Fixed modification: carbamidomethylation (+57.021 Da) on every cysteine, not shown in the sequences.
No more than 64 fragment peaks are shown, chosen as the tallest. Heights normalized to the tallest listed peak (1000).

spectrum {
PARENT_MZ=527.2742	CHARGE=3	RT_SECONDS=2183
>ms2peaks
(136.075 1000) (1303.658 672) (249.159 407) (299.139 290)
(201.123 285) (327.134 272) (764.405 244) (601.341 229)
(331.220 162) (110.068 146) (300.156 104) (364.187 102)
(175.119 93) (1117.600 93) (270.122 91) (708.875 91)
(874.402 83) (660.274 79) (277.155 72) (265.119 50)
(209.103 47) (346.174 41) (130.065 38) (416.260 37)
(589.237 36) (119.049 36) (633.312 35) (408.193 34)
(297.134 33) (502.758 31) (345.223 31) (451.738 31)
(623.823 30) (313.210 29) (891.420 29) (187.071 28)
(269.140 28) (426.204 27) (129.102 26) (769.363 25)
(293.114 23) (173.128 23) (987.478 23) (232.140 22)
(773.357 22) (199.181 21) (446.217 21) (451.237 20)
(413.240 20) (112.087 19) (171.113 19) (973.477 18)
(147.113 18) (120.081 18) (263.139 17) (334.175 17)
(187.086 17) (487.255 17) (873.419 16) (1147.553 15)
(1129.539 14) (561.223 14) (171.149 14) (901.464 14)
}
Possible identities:
* YLGEIITSGEADRR (very high)
PTMs: none | Calculated mass: 1578.8002 Da | Precursor mass error: +0.4 ppm | Protein match: Histone-lysine N-methyltransferase, H3 lysine-9 specific dim-5 (SMACR_07345, A0A8S8ZS32) | Position in protein: 191-204 | Species: Sordaria macrospora | Observed mass: 1578.801 Da
Fragment matches: 136.075 immonium Y, 1303.658 y12, 249.159 a2, 331.220 y2, 300.156 int(LGE), 175.119 y1, 1117.600 y10, 708.875 y13 2+, 874.402 y8-NH3, 277.155 b2, 502.758 y9 2+, 623.823 y11 2+, 313.210 y2-H2O, 891.420 y8, 187.071 int(GE), 987.478 y9-NH3, 773.357 y7-NH3, 446.217 y8 2+, 413.240 int(LGEI), 112.087 immonium R-NH3, 171.113 int(LG), 334.175 b3, 873.419 y8-H2O
Probably mixed in: QWYEAHYGQALGR, 3+, precursor 526.92. Ions: 232.140 y2, 345.223 y3, 416.260 y4, 601.341 y6, 764.405 y7, 901.464 y8

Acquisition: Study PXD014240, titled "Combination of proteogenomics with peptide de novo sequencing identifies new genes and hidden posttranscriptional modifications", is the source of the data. The sample comes from Sordaria macrospora. Conditions of this sample: strain: R19027 (wild type); genotype: wild type; genome: PRJNA391581; material: mycelium; time: 7 days; medium: BMM liquid medium; method: trypsin digestion, pH 8. Enzymatic digestion was performed using trypsin.